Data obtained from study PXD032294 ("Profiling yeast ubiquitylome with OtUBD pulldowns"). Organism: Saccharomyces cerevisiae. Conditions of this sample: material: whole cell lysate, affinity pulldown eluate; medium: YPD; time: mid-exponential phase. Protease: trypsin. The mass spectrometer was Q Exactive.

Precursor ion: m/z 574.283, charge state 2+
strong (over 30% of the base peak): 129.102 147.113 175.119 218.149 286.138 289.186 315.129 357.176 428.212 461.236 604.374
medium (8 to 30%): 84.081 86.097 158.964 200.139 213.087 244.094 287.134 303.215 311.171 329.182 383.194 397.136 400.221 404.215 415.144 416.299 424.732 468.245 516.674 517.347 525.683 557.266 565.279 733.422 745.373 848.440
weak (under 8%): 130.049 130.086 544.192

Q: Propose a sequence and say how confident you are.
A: [-17.0265]-QTSDESTIKR, 99%

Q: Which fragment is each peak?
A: 175.119: y1, 303.215: y2, 416.299: y3, 517.347: y4, 604.374: y5, 733.422: y6, 848.440: y7, 424.732: y7^2, 468.245: y8^2, 213.087: b2, 415.144: b4, 544.192: b5, 397.136: b4-H2O, 565.279: p-H2O^2, 84.081: imm K-NH3, 86.097: imm L/I

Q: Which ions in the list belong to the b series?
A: b2, b4 and b5.